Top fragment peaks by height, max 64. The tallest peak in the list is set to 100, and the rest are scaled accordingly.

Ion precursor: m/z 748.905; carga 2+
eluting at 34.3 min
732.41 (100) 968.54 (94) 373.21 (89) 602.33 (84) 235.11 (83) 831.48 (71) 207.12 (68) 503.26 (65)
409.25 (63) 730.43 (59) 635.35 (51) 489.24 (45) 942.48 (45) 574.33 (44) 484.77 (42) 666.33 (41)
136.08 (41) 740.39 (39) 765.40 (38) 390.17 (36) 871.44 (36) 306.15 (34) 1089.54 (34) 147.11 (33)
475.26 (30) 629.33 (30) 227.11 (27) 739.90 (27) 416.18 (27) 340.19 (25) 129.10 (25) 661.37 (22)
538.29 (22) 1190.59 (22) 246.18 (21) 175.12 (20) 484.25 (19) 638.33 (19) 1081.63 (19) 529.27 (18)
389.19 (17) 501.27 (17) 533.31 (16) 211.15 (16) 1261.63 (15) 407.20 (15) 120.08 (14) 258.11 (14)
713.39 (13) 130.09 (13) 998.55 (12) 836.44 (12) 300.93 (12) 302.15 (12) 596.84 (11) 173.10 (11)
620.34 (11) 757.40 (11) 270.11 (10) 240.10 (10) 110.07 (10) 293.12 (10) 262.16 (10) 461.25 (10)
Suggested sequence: ASEQLHVAQSAISR, confident, 99%
Modified residues: none; Molecular formula: C62H105N21O22; Theoretical neutral mass: 1495.7743 Da; Explained intensity: 33%; Cleavages seen: 9 of 13; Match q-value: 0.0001; Protein match: LysR family transcriptional regulator (gltC, A0A1D2KXY6); Residues: 21-34; Taxon: Brochothrix thermosphacta; Measured neutral mass: 1495.795 Da
Assigned peaks: {"imm H": 110.07, "y1+": 175.12, "y2+": 262.16, "b3-H2O+": 270.11, "b4+": 416.18, "y9++": 484.77, "b5+": 529.27, "y5+": 533.31, "y11-NH3++": 596.84, "a6+": 638.33, "y6+": 661.37, "b6+": 666.33, "y13++": 713.39, "y7+": 732.41, "parent-H2O++": 739.90, "parent-NH3++": 740.39, "b7+": 765.40, "y8+": 831.48, "b8+": 836.44, "y9+": 968.54, "y10+": 1081.63}
Further peaks fit a co-eluting peptide: AYATFANQGAQPEK/2 at m/z 748.37, with y1+ 147.11, b2+ 235.11, b3+ 306.15, y3+ 373.21, b4+ 407.20, y4+ 501.27, y6+ 629.33, y7+ 757.40, y8+ 871.44, y9+ 942.48, y10+ 1089.54, y12+ 1261.63

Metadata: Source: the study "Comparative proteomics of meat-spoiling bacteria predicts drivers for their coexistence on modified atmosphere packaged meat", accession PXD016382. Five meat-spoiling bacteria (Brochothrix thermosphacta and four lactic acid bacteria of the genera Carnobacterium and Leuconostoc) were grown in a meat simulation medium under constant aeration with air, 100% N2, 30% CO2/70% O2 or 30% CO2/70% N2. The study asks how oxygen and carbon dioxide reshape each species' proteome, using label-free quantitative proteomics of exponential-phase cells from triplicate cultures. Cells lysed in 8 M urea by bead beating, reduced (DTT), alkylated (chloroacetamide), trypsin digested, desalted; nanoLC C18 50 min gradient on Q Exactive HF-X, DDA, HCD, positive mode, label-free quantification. Sample conditions: material: bacterial cells; medium: meat simulation medium; time: exponential growth phase. The protein sample was treated with trypsin for digestion. Instrument and fragmentation method: Q Exactive HF-X, HCD.